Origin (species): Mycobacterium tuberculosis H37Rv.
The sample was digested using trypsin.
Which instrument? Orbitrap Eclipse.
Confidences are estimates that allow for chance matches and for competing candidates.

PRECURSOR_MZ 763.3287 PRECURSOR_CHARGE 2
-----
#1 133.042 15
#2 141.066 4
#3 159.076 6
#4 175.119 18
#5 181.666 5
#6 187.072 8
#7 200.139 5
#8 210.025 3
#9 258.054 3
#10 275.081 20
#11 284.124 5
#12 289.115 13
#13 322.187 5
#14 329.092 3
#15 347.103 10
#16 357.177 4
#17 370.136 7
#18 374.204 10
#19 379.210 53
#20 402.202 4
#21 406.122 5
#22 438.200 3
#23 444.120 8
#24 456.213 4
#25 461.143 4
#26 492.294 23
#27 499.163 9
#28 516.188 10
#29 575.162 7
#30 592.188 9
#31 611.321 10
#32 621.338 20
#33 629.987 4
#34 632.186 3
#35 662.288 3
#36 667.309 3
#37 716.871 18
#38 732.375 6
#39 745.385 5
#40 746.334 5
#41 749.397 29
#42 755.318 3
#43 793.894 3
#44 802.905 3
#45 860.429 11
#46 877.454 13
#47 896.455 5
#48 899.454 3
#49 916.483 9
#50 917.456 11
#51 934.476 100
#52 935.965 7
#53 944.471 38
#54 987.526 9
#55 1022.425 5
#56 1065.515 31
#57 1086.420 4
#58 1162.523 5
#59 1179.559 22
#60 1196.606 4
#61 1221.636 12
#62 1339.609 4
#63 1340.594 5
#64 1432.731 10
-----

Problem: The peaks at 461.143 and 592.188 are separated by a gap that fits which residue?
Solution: The distance between the peaks is 131.045, which fits the residue mass of methionine (M), 131.040.

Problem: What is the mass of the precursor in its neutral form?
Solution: Evaluating 2 × (m/z − 1.00728) gives 1524.643 Da.

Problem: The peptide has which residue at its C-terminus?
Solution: The residue is arginine (R).

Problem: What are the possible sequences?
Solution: GEC[Carbamidomethyl]NMGQQEIGFR
Confidence in the match: 99%
Alternatives: none close

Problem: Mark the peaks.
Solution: {"imm(C(cam))": 133.042, "a2": 159.076, "y1": 175.119, "b2": 187.072, "internal C[Carbamidomethyl]N": 275.081, "y2": 322.187, "b3-H2O": 329.092, "b3": 347.103, "y3": 379.210, "internal C[Carbamidomethyl]NM": 406.122, "b4-NH3": 444.120, "b4": 461.143, "y4": 492.294, "b5-NH3": 575.162, "b5": 592.188, "y5": 621.338, "b6-NH3": 632.186, "y6-NH3": 732.375, "y6": 749.397, "y7-NH3": 860.429, "y7": 877.454, "y8-NH3": 917.456, "y8": 934.476, "y9": 1065.515, "y10-NH3": 1162.523, "y10": 1179.559}

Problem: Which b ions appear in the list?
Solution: b2, b3, b4 and b5.